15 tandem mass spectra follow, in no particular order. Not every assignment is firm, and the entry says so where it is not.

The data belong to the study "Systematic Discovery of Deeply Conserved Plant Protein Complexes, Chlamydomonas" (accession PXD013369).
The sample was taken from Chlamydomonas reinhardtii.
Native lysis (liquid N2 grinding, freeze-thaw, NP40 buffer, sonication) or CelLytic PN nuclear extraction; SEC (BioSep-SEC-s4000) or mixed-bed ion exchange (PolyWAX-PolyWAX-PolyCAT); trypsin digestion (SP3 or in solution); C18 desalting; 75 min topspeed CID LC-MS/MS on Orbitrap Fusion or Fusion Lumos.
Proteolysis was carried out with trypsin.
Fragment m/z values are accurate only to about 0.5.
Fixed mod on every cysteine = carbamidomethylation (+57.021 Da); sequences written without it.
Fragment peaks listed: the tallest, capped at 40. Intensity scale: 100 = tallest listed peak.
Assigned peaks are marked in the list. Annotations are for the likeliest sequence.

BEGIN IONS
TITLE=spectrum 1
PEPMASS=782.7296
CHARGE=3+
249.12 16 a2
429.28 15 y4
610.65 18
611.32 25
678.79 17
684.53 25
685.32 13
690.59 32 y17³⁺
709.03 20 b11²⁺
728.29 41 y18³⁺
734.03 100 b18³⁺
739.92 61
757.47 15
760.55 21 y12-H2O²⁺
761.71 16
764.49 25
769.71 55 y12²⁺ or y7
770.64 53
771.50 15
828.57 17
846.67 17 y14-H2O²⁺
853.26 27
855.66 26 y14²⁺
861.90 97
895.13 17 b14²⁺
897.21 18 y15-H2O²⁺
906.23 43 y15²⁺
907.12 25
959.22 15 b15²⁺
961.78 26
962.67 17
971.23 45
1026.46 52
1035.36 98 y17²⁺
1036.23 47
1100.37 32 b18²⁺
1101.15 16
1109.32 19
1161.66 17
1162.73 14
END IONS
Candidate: YLEETGDHRWECLVKPGKK with an M+1 precursor
How sure: 0.99

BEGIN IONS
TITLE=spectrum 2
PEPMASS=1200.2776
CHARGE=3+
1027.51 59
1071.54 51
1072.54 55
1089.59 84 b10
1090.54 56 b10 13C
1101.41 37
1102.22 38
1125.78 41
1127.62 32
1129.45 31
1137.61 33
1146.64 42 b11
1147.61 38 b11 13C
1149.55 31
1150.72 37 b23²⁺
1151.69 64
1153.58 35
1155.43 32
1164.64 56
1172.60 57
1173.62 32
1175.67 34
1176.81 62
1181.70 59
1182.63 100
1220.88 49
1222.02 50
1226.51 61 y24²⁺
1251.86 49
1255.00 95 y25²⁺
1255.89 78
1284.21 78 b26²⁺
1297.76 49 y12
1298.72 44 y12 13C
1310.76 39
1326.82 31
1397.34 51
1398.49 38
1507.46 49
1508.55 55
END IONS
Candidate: QEATDWATSVGPLQTAAASVSDLVPAWAVDDLLAK with an M+2 precursor
How sure: 0.50
Also possible: anything else (0.50)

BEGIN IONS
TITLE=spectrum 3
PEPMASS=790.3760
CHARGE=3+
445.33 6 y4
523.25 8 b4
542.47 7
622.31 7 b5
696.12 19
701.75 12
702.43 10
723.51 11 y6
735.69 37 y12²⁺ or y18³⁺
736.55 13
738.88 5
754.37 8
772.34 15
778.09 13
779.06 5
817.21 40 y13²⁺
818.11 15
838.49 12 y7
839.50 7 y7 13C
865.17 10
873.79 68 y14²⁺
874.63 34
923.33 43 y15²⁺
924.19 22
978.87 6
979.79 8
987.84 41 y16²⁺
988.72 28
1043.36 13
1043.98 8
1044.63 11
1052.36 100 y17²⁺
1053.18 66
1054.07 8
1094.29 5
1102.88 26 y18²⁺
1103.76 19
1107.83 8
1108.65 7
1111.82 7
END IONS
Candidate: YTEEVIYKEENMDYDKVAK with an M+2 precursor
How sure: 0.90
Also possible: YTEEVIYKEEN[+0.9840]MDYDKVAK with an M+1 precursor (0.05)
Either deamidation, or the instrument picked a heavier isotope.

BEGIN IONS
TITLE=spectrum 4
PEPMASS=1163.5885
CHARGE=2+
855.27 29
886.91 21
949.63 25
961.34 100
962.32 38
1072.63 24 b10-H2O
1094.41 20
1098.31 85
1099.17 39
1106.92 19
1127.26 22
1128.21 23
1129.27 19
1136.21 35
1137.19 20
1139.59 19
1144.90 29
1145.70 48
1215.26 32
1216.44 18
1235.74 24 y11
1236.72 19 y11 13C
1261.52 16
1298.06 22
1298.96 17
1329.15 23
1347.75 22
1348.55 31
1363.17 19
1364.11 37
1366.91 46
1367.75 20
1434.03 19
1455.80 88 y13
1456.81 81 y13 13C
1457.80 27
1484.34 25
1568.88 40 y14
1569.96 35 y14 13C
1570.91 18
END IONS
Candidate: EQLSEAVIGYDNLDAATLFQK with an M+1 precursor
How sure: 0.50
Also possible: anything else (0.50)

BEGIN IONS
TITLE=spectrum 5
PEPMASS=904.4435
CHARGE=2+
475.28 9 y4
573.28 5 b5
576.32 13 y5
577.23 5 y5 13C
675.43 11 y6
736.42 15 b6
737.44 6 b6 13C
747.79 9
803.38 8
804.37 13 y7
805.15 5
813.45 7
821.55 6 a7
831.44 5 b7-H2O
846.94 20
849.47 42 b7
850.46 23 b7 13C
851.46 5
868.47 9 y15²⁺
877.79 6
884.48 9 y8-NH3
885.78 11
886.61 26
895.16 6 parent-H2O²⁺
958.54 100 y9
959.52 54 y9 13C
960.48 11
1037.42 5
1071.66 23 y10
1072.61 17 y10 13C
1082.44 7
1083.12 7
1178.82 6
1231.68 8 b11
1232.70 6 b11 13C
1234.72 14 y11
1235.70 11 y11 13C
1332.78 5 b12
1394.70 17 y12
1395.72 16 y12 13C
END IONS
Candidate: AELVCYIGPEVTGENR with an M+1 precursor
How sure: 0.99

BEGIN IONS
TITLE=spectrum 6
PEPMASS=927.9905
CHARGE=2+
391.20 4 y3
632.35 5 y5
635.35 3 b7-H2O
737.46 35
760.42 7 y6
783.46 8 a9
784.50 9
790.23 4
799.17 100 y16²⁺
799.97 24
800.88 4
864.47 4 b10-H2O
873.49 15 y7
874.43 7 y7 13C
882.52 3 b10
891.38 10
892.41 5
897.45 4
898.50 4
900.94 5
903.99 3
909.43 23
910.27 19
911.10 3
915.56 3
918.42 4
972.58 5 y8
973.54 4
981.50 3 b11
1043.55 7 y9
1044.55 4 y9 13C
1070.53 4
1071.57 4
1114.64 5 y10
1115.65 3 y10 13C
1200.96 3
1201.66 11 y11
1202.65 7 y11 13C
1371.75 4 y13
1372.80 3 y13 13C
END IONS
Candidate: EQPGAGLSAAVLQQLSER with an M+1 precursor
How sure: 0.99

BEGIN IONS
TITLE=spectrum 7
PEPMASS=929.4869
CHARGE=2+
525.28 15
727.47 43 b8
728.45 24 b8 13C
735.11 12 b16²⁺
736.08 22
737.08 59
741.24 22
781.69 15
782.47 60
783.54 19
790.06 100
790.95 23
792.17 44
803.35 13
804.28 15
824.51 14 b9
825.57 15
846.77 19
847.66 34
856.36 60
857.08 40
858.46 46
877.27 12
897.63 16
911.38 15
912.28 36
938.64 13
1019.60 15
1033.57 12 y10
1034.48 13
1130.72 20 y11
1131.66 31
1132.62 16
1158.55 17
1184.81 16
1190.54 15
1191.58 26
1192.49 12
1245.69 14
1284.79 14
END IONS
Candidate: RNAGLTGGPPPPPAGQLEQ with an M+1 precursor
How sure: 0.40
Also possible: anything else (0.60)

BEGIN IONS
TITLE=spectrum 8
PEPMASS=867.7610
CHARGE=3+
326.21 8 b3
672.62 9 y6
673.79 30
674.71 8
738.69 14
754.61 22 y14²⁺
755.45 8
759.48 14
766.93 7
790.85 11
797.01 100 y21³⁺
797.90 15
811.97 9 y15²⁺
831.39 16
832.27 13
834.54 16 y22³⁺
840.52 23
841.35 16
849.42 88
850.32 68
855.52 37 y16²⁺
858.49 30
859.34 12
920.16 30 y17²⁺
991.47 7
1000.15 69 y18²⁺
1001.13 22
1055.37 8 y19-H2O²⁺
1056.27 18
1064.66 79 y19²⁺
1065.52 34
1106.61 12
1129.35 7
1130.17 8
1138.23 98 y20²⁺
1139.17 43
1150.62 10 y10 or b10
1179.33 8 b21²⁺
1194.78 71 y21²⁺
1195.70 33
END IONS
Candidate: VLLFECESDGNSVNINHVSLEPK with an M+1 precursor
How sure: 0.99

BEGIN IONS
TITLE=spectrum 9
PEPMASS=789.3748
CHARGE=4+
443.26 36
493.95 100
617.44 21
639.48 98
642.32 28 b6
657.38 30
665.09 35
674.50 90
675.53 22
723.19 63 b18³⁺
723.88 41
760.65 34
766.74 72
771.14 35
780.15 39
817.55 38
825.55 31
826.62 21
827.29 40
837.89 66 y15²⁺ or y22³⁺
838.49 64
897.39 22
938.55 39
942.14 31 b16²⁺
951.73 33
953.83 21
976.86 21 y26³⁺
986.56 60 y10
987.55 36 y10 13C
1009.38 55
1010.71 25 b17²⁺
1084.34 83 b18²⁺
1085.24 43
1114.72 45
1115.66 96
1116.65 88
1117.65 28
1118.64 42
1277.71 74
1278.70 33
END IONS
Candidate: KPDGEDPESGRFYLQYHFPPSSVGETGR with an M+2 precursor
How sure: 0.90

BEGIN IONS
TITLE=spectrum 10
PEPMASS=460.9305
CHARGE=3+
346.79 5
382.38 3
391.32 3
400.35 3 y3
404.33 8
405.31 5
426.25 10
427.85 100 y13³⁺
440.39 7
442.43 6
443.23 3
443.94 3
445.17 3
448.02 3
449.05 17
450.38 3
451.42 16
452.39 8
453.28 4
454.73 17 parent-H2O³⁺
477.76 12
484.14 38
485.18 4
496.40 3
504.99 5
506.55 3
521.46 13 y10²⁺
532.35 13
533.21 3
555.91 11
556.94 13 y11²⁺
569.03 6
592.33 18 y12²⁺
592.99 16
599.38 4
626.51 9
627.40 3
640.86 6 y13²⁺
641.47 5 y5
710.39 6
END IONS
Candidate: VPAAGSAANIQPKR with an M+1 precursor
How sure: 0.99

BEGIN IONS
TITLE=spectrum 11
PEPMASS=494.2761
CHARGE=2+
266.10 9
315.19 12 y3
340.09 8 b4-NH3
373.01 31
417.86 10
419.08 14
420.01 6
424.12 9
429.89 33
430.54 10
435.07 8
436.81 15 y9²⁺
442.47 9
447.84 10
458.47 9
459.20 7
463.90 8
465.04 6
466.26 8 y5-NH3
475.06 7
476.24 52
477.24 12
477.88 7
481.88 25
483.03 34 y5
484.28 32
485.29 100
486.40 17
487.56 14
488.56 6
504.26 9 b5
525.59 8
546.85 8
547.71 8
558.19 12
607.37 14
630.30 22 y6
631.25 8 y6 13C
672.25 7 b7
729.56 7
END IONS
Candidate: NGGKFPAPAK with an M+1 precursor
How sure: 0.80
Also possible: anything else (0.20)

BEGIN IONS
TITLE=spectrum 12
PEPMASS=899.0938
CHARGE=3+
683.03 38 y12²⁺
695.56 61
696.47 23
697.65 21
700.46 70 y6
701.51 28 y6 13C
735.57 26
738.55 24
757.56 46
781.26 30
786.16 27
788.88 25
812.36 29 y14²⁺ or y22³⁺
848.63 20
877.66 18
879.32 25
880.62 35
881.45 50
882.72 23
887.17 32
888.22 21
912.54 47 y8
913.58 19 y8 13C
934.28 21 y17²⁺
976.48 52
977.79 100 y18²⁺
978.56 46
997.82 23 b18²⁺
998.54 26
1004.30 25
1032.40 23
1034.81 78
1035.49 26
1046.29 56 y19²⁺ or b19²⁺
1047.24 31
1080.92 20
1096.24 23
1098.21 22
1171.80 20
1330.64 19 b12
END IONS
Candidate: LFDEVHSTAAMQPSMHPDPEVLSR with an M+1 precursor
How sure: 0.90

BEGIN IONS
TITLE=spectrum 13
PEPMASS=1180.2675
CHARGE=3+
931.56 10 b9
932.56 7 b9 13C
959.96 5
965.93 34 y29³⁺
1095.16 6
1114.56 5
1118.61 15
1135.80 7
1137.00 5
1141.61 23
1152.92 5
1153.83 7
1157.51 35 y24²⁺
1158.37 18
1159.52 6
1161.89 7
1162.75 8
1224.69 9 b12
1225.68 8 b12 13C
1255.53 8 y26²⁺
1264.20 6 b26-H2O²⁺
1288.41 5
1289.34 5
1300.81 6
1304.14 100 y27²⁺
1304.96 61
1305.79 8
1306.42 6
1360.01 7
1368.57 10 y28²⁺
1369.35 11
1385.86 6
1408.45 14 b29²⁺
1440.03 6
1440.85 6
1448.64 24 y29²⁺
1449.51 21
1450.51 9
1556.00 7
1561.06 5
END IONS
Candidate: VVTGADVCEPPVPGPAVMVVDTPDAASLAAVAAHPR with an M+2 precursor
How sure: 0.60
Also possible: anything else (0.40)

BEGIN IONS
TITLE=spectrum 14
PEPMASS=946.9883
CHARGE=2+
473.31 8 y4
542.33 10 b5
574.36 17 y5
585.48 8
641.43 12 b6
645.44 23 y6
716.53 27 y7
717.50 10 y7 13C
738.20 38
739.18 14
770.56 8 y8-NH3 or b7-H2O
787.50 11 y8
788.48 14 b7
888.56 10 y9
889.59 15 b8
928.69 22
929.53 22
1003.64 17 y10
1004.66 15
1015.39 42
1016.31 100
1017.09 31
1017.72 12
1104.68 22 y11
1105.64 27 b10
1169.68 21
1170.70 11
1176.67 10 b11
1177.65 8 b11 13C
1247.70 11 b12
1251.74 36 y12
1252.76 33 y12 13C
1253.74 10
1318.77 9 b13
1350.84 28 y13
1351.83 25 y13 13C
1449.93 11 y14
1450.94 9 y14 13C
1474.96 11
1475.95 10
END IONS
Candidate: GQAWVVFTDTAAATNALR with an M+1 precursor
How sure: 0.99

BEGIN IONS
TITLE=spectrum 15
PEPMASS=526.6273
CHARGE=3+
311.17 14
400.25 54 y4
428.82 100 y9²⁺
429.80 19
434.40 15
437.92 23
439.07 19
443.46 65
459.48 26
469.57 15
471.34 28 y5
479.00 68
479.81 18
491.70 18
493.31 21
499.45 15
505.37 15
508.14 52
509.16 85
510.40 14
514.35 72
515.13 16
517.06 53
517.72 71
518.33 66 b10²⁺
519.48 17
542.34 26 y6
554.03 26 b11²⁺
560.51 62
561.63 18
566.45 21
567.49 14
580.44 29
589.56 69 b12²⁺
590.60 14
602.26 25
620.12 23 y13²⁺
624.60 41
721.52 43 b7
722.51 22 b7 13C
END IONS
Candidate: KPIPLATPGCAAPGAR with an M+1 precursor
How sure: 0.85
Also possible: anything else (0.15)